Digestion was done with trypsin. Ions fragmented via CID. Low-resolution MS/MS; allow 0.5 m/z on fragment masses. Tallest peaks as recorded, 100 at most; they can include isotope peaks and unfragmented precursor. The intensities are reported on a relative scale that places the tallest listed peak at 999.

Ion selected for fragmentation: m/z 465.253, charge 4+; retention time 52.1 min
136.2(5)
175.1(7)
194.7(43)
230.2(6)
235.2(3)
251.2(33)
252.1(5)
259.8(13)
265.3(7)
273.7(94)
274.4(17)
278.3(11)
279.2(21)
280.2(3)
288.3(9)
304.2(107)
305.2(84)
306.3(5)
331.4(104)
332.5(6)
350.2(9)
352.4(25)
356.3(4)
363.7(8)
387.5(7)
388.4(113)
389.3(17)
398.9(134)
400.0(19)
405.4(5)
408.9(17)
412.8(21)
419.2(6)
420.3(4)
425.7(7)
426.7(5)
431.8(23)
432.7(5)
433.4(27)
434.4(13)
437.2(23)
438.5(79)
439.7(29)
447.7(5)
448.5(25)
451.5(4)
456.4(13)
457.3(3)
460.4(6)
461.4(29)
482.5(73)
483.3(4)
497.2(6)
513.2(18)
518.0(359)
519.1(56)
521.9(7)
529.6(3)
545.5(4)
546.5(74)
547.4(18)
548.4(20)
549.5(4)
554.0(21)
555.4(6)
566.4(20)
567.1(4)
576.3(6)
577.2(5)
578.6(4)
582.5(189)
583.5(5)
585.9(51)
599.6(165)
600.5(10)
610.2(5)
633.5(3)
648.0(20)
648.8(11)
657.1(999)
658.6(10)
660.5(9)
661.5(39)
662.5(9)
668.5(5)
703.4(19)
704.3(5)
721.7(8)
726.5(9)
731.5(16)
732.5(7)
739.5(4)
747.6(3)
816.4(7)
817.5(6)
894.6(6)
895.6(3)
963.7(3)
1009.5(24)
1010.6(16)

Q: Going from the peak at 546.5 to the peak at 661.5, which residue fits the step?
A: Delta = 115.0; match: aspartate (D) (residue mass 115.0).

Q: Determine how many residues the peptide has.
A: 12 residues in total.

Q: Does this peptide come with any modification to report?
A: Yes, this peptide has a TMTpro tag on K2.

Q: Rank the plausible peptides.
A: LK(+304.21)DYAFIHFDER
Conf.: almost certain
Competing matches: none close

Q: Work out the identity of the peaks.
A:
- 273.7: b2 2+
- 304.2: y2
- 331.4: b3 2+
- 352.4: y5 2+
- 412.8: b4 2+
- 438.5: y10 3+
- 448.5: b5 2+
- 482.5: y7 2+
- 518.0: y8 2+
- 546.5: b2
- 547.4: b2 M+1
- 566.4: y4
- 582.5: y11 3+
- 599.6: y9 2+
- 657.1: y10 2+
- 661.5: b3
- 662.5: b3 M+1